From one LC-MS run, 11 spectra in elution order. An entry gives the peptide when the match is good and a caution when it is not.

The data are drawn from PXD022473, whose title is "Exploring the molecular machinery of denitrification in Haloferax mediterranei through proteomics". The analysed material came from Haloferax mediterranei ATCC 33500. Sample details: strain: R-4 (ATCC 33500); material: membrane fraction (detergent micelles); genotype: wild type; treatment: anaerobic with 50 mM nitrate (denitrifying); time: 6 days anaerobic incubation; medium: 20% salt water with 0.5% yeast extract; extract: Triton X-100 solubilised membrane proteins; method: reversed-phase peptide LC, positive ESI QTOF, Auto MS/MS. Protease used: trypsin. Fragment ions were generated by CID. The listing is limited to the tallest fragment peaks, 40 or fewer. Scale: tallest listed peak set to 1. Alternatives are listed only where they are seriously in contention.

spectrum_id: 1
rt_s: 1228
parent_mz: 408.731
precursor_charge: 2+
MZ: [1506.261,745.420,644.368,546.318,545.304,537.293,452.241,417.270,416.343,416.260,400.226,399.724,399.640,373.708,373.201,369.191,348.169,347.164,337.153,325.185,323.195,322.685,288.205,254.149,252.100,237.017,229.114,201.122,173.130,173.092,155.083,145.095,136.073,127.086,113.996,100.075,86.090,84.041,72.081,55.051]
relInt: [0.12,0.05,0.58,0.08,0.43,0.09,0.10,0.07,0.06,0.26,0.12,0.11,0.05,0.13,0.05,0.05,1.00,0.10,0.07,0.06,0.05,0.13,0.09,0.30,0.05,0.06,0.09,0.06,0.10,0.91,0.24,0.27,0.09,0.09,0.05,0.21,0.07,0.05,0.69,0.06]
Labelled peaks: 288.21 (y2 +LR) | 416.26 (y3 +Q) | 545.30 (y4 +E) | 644.37 (y5 +V) | 322.69 (y5++) | 745.42 (y6 +T) | 173.09 (b2 +AT) | 155.08 (b2-H2O) | 254.15 (b3-H2O) | 145.10 (a2) | 399.72 (parent-H2O++) | 173.13 (internal TV-CO) | 201.12 (internal TV) | 72.08 (Imm-V)
Best hit: ATVEQLR
Posterior probability: 0.99
Protein: P-type Cu(+) transporter (zntA1, I3RAY9)
Order not fixed by the main ion series: L6-R7

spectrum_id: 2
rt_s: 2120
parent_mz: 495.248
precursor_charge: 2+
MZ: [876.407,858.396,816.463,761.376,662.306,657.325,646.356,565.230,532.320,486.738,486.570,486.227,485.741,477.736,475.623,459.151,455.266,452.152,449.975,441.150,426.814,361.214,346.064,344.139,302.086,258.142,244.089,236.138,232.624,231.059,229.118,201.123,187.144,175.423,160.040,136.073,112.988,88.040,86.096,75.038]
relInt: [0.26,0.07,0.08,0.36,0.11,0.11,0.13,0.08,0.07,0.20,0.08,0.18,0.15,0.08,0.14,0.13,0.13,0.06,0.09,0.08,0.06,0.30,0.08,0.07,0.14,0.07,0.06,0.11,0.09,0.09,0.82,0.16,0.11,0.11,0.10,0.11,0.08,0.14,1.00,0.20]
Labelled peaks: 361.21 (y3 +SVR) | 646.36 (y6 +DGL) | 761.38 (y7 +D) | 876.41 (y8 +D) | 229.12 (b2 +LD) | 344.14 (b3 +D) | 858.40 (y8-H2O) | 201.12 (a2) | 486.74 (parent-NH3++) | 231.06 (internal DD) | 258.14 (internal GLS) | 86.10 (Imm-L/I) | 88.04 (Imm-D)
Best hit: LDDDGLSVR
Posterior probability: 0.95
Protein: Uncharacterized protein (HFX_6275, I3RAY8)
Order not fixed by the main ion series: D4-L6, S7-R9

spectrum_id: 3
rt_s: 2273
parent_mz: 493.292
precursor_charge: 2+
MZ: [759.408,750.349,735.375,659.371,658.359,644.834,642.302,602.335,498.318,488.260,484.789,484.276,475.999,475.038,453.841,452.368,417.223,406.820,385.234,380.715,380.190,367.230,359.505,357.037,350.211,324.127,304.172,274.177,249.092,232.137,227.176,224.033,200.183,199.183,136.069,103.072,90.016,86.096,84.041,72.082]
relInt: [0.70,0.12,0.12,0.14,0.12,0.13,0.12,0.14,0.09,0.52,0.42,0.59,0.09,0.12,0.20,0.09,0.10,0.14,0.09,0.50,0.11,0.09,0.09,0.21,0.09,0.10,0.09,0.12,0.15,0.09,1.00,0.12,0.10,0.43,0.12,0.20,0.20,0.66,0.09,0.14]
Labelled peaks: 417.22 (y3 +NQR) | 488.26 (y4 +A) | 658.36 (y6 +GI) | 759.41 (y7 +T) | 227.18 (b2 +LL) | 367.23 (b4-H2O) | 199.18 (a2) | 86.10 (Imm-L/I)
Best hit: LLTGIANQR
Posterior probability: 0.98
Protein: Histidinol phosphatase (HFX_1048, I3R3F4)
Order not fixed by the main ion series: G4-I5, N7-R9

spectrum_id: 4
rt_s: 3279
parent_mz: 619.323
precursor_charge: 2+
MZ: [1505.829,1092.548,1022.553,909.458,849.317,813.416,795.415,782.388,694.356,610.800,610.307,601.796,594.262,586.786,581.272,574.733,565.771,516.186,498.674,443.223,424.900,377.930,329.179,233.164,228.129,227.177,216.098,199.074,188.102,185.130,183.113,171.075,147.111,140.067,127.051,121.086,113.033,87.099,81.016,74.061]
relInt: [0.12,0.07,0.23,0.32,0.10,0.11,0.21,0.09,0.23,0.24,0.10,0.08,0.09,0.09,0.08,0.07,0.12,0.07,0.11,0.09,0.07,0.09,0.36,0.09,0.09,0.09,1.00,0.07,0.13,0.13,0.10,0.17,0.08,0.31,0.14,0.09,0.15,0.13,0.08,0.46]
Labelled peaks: 147.11 (y1 +K) | 795.42 (y7) | 909.46 (y8 +N) | 1022.55 (y9 +L) | 216.10 (b2 +TN) | 329.18 (b3 +L) | 443.22 (b4 +N) | 199.07 (b2-NH3) | 74.06 (a1) | 188.10 (a2) | 610.31 (parent-H2O++) | 610.80 (parent-NH3++)
Best hit: TNLNTISAFEK
Posterior probability: 0.90
Protein: Daunorubicin ABC transporter ATP-binding protein (nac, I3R7E9)
Order not fixed by the main ion series: T1-N2, T5-E10

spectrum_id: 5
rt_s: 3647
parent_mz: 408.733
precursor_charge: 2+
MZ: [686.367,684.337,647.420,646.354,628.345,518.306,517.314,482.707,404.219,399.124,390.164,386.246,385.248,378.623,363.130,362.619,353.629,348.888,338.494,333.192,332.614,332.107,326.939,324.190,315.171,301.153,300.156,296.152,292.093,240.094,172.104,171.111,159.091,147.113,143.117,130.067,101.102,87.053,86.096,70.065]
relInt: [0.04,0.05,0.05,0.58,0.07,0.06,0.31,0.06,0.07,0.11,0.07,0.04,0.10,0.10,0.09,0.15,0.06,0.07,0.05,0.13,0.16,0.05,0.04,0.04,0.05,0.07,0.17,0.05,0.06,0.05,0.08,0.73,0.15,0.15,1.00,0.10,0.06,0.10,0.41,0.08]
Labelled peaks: 147.11 (y1 +K) | 333.19 (y2 +W) | 517.31 (y4 +LA) | 646.35 (y5 +E) | 171.11 (b2 +GL) | 300.16 (b3 +E) | 628.35 (y5-H2O) | 315.17 (y5-NH3++) | 143.12 (a2) | 86.10 (Imm-L/I) | 159.09 (Imm-W)
Best hit: GLELAWK
Posterior probability: 0.90
Protein: CBS domain-containing protein (HFX_0995, I3R3A3)
Order not fixed by the main ion series: G1-L2, L4-A5

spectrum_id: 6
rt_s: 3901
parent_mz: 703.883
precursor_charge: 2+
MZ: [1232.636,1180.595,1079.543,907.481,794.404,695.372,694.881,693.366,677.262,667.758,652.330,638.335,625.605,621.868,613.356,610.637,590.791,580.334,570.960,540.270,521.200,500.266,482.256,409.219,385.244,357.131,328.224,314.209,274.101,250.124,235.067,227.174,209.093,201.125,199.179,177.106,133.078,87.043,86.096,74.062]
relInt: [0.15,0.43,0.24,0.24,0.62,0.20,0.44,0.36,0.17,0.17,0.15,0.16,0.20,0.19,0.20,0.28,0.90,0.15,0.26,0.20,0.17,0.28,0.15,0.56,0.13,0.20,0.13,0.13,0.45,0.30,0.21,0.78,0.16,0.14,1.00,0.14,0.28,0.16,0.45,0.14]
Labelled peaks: 409.22 (y3 +AYR) | 693.37 (y7) | 794.40 (y8 +T) | 1079.54 (y11 +GDI) | 540.27 (y11++) | 1180.60 (y12 +T) | 590.79 (y12++) | 227.17 (b2 +LL) | 328.22 (b3 +T) | 385.24 (b4 +G) | 500.27 (b5 +D) | 613.36 (b6 +I) | 1232.64 (b13) | 638.34 (y13-H2O++) | 482.26 (b5-H2O) | 199.18 (a2) | 694.88 (parent-H2O++) | 695.37 (parent-NH3++) | 274.10 (internal TGD) | 86.10 (Imm-L/I)
Best hit: LLTGDITGGGLAYR
Posterior probability: 0.99
Protein: Phosphate transport system permease protein (pstC2, I3R760)
Order not fixed by the main ion series: G8-L11, A12-Y13

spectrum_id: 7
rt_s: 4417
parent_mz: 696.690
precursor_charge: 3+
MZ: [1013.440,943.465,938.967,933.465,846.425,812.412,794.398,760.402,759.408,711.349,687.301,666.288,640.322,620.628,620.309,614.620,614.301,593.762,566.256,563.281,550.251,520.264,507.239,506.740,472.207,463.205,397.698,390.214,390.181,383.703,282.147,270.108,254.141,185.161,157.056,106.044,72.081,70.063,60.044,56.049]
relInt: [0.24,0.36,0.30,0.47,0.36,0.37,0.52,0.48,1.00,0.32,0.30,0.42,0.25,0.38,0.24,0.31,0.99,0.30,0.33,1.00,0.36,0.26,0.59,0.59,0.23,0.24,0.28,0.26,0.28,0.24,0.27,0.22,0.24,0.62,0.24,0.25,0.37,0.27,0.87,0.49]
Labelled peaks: 563.28 (y5) | 282.15 (y5++) | 759.41 (y7 +PV) | 846.43 (y8 +S) | 933.47 (y9 +S) | 270.11 (internal PGD) | 60.04 (Imm-S) | 70.06 (Imm-P) | 72.08 (Imm-V)
Best hit: LVPPGSTTVATMSSPVPGDFK
Posterior probability: 0.60

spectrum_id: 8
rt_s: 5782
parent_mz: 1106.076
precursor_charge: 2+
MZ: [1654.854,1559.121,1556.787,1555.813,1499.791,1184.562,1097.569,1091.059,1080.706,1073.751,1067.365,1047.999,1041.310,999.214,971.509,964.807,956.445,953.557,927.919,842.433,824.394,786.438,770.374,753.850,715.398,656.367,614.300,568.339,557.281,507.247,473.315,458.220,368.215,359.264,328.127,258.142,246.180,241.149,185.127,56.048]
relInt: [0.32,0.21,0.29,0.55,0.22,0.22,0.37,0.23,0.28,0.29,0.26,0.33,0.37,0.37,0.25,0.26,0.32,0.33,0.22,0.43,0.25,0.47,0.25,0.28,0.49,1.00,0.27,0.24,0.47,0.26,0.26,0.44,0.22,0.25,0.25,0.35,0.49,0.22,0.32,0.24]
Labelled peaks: 246.18 (y2 +VK) | 359.26 (y3 +L) | 473.32 (y4 +N) | 715.40 (y6 +NQ) | 786.44 (y7 +A) | 1555.81 (y14) | 1654.85 (y15 +V) | 258.14 (b3 +SGL) | 458.22 (b5 +EA) | 557.28 (b6 +V) | 656.37 (b7 +V) | 842.43 (b9 +GE) | 1184.56 (b12 +LND) | 824.39 (b9-H2O) | 1097.57 (parent-NH3++) | 185.13 (internal LA)
Best hit: SGLEAVVGELNDQLANQNLVK
Posterior probability: 0.99
Protein: YhbY family RNA-binding protein (HFX_1178, I3R3T1)
Order not fixed by the main ion series: S1-L3, E4-A5, G8-E9, L10-D12, Q13-L14, N16-Q17, V20-K21

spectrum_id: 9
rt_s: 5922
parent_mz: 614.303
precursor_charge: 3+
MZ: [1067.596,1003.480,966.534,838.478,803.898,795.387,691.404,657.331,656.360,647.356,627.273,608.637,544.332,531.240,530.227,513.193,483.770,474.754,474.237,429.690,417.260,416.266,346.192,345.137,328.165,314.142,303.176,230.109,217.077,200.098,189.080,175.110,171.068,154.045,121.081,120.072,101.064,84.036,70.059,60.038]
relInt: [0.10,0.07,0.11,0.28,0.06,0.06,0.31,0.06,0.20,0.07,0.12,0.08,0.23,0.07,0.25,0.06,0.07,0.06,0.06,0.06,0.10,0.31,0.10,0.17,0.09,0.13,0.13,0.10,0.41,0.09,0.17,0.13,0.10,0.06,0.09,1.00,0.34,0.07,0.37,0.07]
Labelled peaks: 303.18 (y2 +QR) | 416.27 (y3 +L) | 544.33 (y4 +Q) | 691.40 (y5 +F) | 346.19 (y5++) | 966.53 (y7 +QF) | 483.77 (y7++) | 656.36 (y10++ +PFT) | 345.14 (b3 +SEQ) | 530.23 (b5 +AN) | 627.27 (b6 +P) | 647.36 (y10-H2O++) | 803.90 (y13-H2O++) | 513.19 (b5-NH3) | 608.64 (parent-NH3+++) | 474.24 (internal PFTQ)
Best hit: SEQANPFTQFFQLQR
Posterior probability: 0.99
Protein: PHA granule-associated protein PhaP (phaP, I3R9Z2)
Order not fixed by the main ion series: S1-Q3, A4-N5, F7-T8, Q9-F10, Q14-R15

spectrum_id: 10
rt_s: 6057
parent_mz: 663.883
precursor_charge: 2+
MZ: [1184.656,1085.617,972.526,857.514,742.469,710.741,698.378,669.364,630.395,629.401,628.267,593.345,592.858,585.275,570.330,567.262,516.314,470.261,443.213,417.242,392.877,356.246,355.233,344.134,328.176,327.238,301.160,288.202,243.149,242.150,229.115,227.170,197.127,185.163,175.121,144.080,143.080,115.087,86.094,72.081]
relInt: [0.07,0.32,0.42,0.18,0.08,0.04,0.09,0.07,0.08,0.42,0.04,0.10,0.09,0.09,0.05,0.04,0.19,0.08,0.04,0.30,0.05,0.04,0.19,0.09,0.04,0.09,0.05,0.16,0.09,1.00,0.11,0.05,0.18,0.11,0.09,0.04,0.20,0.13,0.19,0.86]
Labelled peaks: 175.12 (y1 +R) | 288.20 (y2 +L) | 417.24 (y3 +E) | 516.31 (y4 +V) | 629.40 (y5 +L) | 742.47 (y6 +I) | 857.51 (y7 +D) | 972.53 (y8 +D) | 1085.62 (y9 +L) | 592.86 (y10++ +V) | 143.08 (b2 +AA) | 242.15 (b3 +V) | 355.23 (b4 +L) | 470.26 (b5 +D) | 698.38 (b7 +DI) | 115.09 (a2) | 327.24 (a4) | 443.21 (internal VLDD) | 72.08 (Imm-V) | 86.09 (Imm-L/I)
Best hit: AAVLDDILVELR
Posterior probability: 0.99
Protein: Membrane protein (HFX_1273, I3R426)
Order not fixed by the main ion series: none

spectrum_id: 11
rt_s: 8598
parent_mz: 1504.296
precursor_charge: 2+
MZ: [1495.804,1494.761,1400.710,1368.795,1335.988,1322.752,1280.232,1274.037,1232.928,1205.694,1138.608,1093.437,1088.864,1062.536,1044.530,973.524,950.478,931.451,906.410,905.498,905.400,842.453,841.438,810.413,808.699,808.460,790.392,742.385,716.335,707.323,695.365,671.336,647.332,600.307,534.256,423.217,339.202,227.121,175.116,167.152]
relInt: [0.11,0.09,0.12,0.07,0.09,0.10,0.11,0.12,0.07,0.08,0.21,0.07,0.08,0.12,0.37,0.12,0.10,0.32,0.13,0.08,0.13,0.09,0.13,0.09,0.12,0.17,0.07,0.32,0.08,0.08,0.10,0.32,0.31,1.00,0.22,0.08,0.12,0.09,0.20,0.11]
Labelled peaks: 175.12 (y1 +R) | 600.31 (y5) | 671.34 (y6 +A) | 742.39 (y7 +A) | 841.44 (y8 +V) | 1138.61 (y11 +PSL) | 1494.76 (y14 +QDL) | 973.52 (y18++) | 534.26 (b5) | 647.33 (b6 +L) | 1062.54 (b10) | 1400.71 (b13 +PQL) | 931.45 (b9-H2O) | 1044.53 (b10-H2O) | 1495.80 (parent-NH3++) | 423.22 (internal LPDP) | 695.37 (internal PQLLQD)
Best hit: [-17.0265]-QLPDPLSNTIPQLLQDLPSLVAAPEQAR
Posterior probability: 0.90
Order not fixed by the main ion series: Q1-P5, S7-I10, P11-L13, Q15-L17, P18-L20, P24-A27